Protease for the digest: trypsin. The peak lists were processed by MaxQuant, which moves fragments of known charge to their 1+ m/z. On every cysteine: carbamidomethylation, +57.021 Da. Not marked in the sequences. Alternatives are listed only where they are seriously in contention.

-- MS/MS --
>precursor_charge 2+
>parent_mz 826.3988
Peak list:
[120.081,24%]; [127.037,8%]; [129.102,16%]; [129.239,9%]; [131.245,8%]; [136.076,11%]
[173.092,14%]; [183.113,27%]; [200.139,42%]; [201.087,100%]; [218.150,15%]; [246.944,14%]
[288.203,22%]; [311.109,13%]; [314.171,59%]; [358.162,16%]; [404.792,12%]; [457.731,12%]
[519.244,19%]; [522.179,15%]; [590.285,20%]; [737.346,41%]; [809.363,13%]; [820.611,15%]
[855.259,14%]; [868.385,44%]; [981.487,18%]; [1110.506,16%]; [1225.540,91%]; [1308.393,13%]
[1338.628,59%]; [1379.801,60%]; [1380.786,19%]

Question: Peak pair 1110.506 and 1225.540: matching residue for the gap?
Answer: With a residue mass of 115.027, aspartate (D) matches the gap of 115.034.

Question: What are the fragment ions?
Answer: 218.150 (y2 +AK) | 519.244 (y5 +EGD) | 590.285 (y6 +A) | 737.346 (y7 +F) | 868.385 (y8 +M) | 1110.506 (y10 +EL) | 1225.540 (y11 +D) | 1338.628 (y12 +I) | 201.087 (b2 +EA) | 314.171 (b3 +L) | 129.102 (y1-H2O) | 200.139 (y2-H2O) | 173.092 (a2) | 358.162 (internal IDE) | 120.081 (immonium F)

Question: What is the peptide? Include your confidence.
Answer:
- EALIDELMFAEGDAK	confident